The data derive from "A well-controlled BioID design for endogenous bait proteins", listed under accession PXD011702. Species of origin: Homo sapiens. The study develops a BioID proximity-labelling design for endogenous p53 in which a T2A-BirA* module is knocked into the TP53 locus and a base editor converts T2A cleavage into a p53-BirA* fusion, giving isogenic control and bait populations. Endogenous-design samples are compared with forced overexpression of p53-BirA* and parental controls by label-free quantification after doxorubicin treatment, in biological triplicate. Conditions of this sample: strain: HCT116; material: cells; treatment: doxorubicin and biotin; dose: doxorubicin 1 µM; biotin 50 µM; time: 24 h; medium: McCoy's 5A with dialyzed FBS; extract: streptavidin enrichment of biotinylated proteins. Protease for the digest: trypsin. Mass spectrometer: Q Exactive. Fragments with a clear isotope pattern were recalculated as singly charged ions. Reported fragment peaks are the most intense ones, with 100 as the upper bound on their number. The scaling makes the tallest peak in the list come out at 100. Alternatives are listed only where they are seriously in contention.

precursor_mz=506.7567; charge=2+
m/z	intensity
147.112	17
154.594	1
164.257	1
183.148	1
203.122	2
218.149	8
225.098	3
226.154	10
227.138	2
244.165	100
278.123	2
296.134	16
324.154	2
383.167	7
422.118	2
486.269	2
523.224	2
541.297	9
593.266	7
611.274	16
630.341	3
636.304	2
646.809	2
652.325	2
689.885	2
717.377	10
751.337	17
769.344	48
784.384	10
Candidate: TGHSGTLDPK - 0.90
PTMs: none | Chemical formula: C42H69N13O16 | Calculated monoisotopic mass: 1011.4985 Da | Mass error: +0.3 ppm | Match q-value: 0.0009 | Neutral mass: 1011.499 Da | Stretches of unproven order: T1-H3, G5-D8
Assigned peaks:
y1 +K: 147.11
y2 +P: 244.17
y6: 630.34
y7 +S: 717.38
b3 +TGH: 296.13
b4 +S: 383.17
b8: 769.34
y2-H2O: 226.15
y2-NH3: 227.14
b3-H2O: 278.12
b6-H2O: 523.22
b7-H2O: 636.30
b8-H2O: 751.34
int(HS): 225.10